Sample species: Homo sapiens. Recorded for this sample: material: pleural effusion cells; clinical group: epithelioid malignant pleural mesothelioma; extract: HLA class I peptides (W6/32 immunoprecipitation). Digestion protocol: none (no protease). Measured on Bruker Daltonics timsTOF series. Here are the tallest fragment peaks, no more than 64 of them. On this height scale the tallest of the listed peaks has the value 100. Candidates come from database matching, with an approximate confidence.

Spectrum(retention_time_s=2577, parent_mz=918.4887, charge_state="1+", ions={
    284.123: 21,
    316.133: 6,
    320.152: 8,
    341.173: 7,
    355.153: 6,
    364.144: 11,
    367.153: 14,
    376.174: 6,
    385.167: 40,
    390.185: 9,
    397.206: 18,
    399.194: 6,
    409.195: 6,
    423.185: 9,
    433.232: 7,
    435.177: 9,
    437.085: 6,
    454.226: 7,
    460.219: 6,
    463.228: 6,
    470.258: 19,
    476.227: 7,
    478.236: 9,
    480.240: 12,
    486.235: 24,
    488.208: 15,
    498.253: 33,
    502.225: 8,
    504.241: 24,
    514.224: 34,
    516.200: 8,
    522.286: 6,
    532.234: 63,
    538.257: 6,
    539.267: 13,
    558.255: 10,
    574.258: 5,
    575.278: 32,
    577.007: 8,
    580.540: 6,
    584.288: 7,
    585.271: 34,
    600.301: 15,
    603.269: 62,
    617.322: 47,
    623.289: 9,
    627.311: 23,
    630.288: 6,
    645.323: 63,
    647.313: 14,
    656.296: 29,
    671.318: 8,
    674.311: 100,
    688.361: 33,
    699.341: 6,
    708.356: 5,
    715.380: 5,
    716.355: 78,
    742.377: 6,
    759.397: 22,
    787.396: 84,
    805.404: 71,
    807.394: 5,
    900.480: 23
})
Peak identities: y5 (522.29), y7 +AD (708.36), y8 +P (805.40), b4 (397.21), b5 +T (498.25), b6 +F (645.32), b7 +A (716.36), b8 +A (787.40), b5-H2O (480.24), b6-H2O (627.31), a5 (470.26), a6 (617.32), a7 (688.36), a8 (759.40), precursor-H2O (900.48), internal-PAD (284.12), internal-DTF (364.14), internal-PADT (385.17), internal-PADTF (532.23), internal-PADTFA (603.27)
Candidate sequences:
1. IPADTFAAL, very high
Modifications: none
Theoretical neutral mass: 917.4858 Da
Precursor error: -4.8 ppm
Source protein: Ras GTPase-activating-like protein IQGAP1 (IQGAP1, P46940)
Taxon: Homo sapiens